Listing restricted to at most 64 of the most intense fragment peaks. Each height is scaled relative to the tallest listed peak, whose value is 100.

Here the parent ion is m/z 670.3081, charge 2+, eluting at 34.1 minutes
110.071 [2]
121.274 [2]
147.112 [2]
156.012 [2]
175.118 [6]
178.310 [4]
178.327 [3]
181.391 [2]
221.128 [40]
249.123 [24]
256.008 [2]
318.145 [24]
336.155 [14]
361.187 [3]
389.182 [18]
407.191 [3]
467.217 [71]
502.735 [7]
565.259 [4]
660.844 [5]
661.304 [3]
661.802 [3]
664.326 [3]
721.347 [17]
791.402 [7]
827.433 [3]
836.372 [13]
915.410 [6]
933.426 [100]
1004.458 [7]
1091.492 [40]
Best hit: TFSAPN[+0.9840]GVSTSDR
Match probability: 99%
Modifications: deamidation on N6
Chemical formula: C55H86N16O23
Calculated mass: 1338.6052 Da
Bond coverage: 8 of 12
Organism: Rhodotorula toruloides
Measured neutral mass: 1338.602 Da
Explained peaks: 175.12 y1+, 565.26 y5+, 664.33 y6+, 721.35 y7+, 836.37 y8+, 933.43 y9+, 467.22 y9++, 1004.46 y10+, 502.74 y10++, 1091.49 y11+, 249.12 b2+, 336.16 b3+, 407.19 b4+, 915.41 y9-H2O+, 318.15 b3-H2O+, 389.18 b4-H2O+, 221.13 a2+, 661.30 precursor-H2O++, 661.80 precursor-NH3++

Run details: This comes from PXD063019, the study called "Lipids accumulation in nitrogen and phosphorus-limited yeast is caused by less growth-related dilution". The study's record names Yarrowia lipolytica and Rhodotorula toruloides. The protease used was trypsin. Which fragmentation method? HCD.